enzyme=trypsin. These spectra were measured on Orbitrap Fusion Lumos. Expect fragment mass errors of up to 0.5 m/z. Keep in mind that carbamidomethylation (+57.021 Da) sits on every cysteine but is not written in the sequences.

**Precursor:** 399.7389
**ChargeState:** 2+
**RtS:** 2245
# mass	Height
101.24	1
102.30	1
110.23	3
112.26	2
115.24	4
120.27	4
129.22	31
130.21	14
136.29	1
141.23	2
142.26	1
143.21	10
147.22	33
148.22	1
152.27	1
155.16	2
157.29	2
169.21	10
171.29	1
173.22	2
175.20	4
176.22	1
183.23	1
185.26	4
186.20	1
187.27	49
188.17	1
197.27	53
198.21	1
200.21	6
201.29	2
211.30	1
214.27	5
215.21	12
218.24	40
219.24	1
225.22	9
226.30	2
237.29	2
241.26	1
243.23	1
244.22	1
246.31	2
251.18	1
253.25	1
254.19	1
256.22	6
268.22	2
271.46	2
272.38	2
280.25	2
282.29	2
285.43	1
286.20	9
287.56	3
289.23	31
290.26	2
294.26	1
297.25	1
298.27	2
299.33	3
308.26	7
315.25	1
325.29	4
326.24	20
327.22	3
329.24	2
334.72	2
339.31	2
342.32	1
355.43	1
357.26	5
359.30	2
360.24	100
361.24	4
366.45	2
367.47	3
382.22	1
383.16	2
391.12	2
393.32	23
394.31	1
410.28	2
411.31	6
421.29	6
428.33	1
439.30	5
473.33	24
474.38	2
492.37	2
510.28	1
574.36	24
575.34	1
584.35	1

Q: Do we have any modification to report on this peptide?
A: Modifications to report: none.

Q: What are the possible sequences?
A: EPVIAAAK (prob. 99%)

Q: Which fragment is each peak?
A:
y1	147.22
y2	218.24
y3	289.23
y4	360.24
y5	473.33
b3	326.24
b4	439.30
y1-H2O	129.22
y2-H2O	200.21
b3-H2O	308.26
b4-H2O	421.29
a3	298.27
a4	411.31
y4 isotope	361.24
y5 isotope	474.38

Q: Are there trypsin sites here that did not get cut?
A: No, none.

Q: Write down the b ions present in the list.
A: b3 and b4.

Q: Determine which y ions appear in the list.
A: y1, y2, y3, y4 and y5.

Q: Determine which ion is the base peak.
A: The ion y4 accounts for m/z 360.24: the last 4 residues (AAAK), charge 1+.